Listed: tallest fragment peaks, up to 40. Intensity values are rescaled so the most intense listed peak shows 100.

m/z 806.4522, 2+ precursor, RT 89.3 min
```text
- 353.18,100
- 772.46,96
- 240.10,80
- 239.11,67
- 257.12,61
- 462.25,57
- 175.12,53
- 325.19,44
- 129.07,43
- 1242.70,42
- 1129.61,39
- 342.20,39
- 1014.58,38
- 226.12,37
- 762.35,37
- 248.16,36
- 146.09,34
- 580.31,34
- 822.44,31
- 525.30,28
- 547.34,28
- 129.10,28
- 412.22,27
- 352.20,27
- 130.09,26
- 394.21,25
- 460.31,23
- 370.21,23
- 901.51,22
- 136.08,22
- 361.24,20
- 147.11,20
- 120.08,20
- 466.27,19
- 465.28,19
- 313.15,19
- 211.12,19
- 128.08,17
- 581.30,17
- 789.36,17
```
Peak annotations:
147.11  y1 +K
248.16  y2 +T
361.24  y3 +I
460.31  y4 +V
547.34  y5 +S
772.46  y7 +PQ
1014.58  y9 +IE
1129.61  y10 +D
1242.70  y11 +L
257.12  b2 +QQ
370.21  b3 +I
129.10  y1-18
130.09  y1-17
239.11  b2-18
240.10  b2-17
352.20  b3-18
353.18  b3-17
465.28  b4-18
466.27  b4-17
580.31  b5-18
581.30  b5-17
822.44  b7-18
226.12  int(PQ)
313.15  int(PQS)
342.20  int(ILD)
412.22  int(PQSV)
525.30  int(PQSVI)
Match: QQILDIEPQSVITK, secure, 99%
Modifications: none | Formula: C71H122N18O24 | Calculated mass: 1610.8879 Da | Bond coverage: 10 of 13 | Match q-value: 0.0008 | Measured neutral mass: 1610.890 Da

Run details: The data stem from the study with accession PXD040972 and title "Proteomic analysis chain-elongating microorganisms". Conditions of this sample: organism: Clostridium kluyveri-dominated enrichment culture; material: cell pellet; medium: mineral medium. Cleaved with trypsin. Fragmentation was carried out by HCD, with Q Exactive as the instrument.